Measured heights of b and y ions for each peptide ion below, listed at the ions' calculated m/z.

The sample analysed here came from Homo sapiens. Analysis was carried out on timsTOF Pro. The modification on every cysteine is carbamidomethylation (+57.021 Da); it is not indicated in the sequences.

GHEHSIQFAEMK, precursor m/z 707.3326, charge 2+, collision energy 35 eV
461.1891	67	b4
478.2330	89	y4
625.3014	100	y5
661.3052	92	b6
789.3638	44	b7
866.4440	89	y7
936.4323	62	b8
953.4761	50	y8
1090.5350	36	y9
1136.5120	68	b10
1219.5776	71	y10

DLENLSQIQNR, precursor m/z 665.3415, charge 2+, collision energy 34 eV
229.1183	97	b2
358.1609	100	b3
417.2205	88	y3
472.2038	94	b4
585.2878	62	b5
658.3631	60	y5
745.3951	92	y6
858.4792	73	y7
972.5221	53	y8
1101.5647	97	y9

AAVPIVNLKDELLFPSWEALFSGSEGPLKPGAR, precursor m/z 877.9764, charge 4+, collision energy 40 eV
400.2303	69	y4
452.2867	48	b5
551.3552	22	b6
665.3981	56	b7
688.9110	21	b13++
708.3857	51	y14++
738.4621	52	y7
743.9042	30	y15++
762.4453	16	b14++
795.4835	47	y8
808.4255	90	y16++
901.4652	69	y17++
924.5261	53	y9
944.9813	58	y18++
993.5076	85	y19++
1011.5582	32	y10
1067.0419	100	y20++
1068.5796	68	y11
1123.5839	61	y21++
1155.6117	32	y12
1263.7307	52	b12
1302.6801	77	y13

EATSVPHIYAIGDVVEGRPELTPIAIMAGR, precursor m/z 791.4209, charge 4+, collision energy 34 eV
414.7416	74	y8++
434.2180	48	y4
465.2655	15	y9++
618.3392	100	y6
677.8355	47	b13++
731.4233	73	y7
741.4165	29	y14++
805.9378	62	y15++
828.4760	92	y8
855.4720	87	y16++
905.0062	47	y17++
962.5197	32	y18++
991.0304	72	y19++
998.4942	45	b9
1047.5724	65	y20++
1069.5312	63	b10
1117.5762	63	b21++
1168.1001	57	b22++
1182.6154	63	b11

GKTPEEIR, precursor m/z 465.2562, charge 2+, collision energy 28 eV
186.1237	53	b2
417.2456	30	y3
546.2882	34	y4
643.3409	100	y5
744.3887	58	y6

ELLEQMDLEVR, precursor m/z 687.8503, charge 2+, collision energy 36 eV
243.1339	37	b2
356.2180	29	b3
403.2299	100	y3
485.2606	34	b4
516.3140	41	y4
613.3192	20	b5
631.3409	42	y5
762.3815	34	y6
859.3866	16	b7
890.4400	47	y7
1019.4826	61	y8
1132.5667	71	y9
1245.6508	21	y10

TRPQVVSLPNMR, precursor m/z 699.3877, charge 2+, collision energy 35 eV
483.2674	68	b4
517.2551	75	y4
717.3712	100	y6
768.4363	43	b7
816.4396	83	y7
1043.5667	77	y9
1140.6194	51	y10
1223.6565	75	b11

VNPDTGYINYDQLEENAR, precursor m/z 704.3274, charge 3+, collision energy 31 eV
489.2416	65	y4
527.2460	65	b5
584.2675	85	b6
618.2842	100	y5
747.3308	82	b7
949.4318	91	y16++
974.4537	54	y8

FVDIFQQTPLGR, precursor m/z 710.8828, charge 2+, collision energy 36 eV
247.1441	47	b2
362.1711	33	b3
442.2773	38	y4
475.2551	16	b4
543.3250	61	y5
622.3235	21	b5
671.3835	21	y6
750.3821	33	b6
799.4421	21	y7
946.5105	100	y8
1059.5946	26	y9
1174.6215	34	y10

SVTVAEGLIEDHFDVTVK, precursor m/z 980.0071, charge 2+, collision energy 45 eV
347.2289	67	y3
446.2973	100	y4
587.3035	39	b6
644.3250	100	b7
708.3926	44	y6
757.4091	25	b8
845.4516	36	y7
960.4785	46	y8
1202.6052	45	y10
1372.7107	8	y12

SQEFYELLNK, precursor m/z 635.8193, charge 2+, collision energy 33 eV
345.1405	97	b3
374.2398	91	y3
616.3665	67	y5
779.4298	100	y6
926.4982	35	y7
1055.5408	88	y8